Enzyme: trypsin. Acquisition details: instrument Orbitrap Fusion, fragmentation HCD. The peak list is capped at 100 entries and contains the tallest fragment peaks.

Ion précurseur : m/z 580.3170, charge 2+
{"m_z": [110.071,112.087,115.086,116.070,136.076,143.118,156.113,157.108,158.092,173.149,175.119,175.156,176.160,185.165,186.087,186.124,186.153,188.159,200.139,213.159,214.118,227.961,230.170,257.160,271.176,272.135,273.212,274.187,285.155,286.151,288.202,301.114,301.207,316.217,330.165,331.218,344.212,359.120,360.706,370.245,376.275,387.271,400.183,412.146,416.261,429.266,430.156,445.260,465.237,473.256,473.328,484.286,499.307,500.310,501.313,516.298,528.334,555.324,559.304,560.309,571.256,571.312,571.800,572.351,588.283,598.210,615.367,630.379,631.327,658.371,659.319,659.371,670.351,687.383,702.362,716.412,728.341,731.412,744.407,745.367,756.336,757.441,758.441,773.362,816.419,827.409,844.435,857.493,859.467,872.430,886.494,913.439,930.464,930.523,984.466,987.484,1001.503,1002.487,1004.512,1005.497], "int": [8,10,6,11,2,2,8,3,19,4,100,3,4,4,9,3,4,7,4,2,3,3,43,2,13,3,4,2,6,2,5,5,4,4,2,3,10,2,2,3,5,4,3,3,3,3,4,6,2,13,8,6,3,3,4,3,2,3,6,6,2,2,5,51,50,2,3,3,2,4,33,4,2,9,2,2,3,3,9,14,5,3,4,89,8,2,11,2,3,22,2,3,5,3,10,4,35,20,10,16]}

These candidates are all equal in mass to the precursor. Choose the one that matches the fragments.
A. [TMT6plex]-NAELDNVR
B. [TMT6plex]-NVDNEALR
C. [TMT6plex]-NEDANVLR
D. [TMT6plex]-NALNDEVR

C, namely [TMT6plex]-NEDANVLR.

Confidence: 0.99
Interpreted peaks:
imm. R-NH3	112.087
y(1)-H2O	157.108
y(1)-NH3	158.092
y(1)	175.119
internal VL-CO	185.165
internal AN	186.087
internal NV-CO	186.124
internal VL	213.159
internal NV	214.118
tag ion	230.170
y(2)-NH3	271.176
internal ANV	285.155
y(2)	288.202
internal DAN	301.114
a(1)	316.217
b(1)	344.212
y(3)-NH3	370.245
y(3)	387.271
internal DANV	400.183
internal EDAN	430.156
a(2)	445.260
b(2)	473.256
y(4)-NH3	484.286
y(4)	501.313
y(5)-NH3	555.324
b(3)-NH3	571.256
precursor-H2O^2	571.312
precursor-NH3^2	571.800
y(5)	572.351
b(3)	588.283
a(4)	631.327
b(4)	659.319
y(6)-NH3	670.351
y(6)	687.383
a(5)	745.367
b(5)-NH3	756.336
b(5)	773.362
y(7)	816.419
a(6)	844.435
b(6)	872.430